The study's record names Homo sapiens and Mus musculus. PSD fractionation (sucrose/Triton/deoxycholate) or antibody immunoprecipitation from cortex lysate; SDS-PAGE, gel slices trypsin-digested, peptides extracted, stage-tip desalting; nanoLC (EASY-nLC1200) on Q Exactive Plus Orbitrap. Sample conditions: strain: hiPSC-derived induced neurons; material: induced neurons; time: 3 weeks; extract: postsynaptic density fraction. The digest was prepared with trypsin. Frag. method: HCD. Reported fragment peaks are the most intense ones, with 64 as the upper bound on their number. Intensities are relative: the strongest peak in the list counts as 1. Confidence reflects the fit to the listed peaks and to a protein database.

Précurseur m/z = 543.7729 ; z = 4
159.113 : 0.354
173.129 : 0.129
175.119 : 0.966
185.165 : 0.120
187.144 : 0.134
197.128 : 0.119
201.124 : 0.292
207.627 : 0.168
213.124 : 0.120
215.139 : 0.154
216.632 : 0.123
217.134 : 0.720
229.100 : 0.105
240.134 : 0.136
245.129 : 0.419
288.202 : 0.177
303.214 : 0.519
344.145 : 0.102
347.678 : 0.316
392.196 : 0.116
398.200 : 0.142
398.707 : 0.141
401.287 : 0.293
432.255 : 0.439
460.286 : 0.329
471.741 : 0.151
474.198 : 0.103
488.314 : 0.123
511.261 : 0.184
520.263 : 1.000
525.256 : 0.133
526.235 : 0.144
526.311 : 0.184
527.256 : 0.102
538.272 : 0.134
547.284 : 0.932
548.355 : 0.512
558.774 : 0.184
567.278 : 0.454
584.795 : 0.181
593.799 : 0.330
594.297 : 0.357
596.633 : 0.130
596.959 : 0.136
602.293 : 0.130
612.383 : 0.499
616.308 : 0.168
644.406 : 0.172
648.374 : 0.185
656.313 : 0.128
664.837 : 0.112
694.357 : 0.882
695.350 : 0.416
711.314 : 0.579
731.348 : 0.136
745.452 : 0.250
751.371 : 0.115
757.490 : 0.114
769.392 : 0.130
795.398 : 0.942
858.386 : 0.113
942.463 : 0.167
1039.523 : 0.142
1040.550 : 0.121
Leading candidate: C[Carbamidomethyl]IKPN[Ammonia-loss]DFKFPFTFDEKR (favoured, 70%)
Observed mass: 2171.062 Da
Interpreted peaks:
| m/z | ion |
|---|---|
| 175.119 | y(1) |
| 207.627 | y(3)-H2O^2 |
| 216.632 | y(3)^2 |
| 217.134 | int FP-CO |
| 245.129 | int FP |
| 303.214 | y(2) |
| 347.678 | y(5)^2 |
| 392.196 | int FPF |
| 398.200 | y(6)^2 |
| 432.255 | y(3) |
| 471.741 | y(7)^2 |
| 511.261 | y(8)-H2O^2 |
| 520.263 | y(8)^2 |
| 547.284 | y(4) |
| 567.278 | b(9)^2 |
| 584.795 | y(9)-H2O^2 |
| 593.799 | y(9)^2 |
| 594.297 | y(9)^2 M+1 |
| 694.357 | y(5) |
| 711.314 | b(6) |
| 731.348 | b(12)-NH3^2 |
| 795.398 | y(6) |
| 858.386 | b(7) |
| 942.463 | y(7) |
| 1039.523 | y(8) |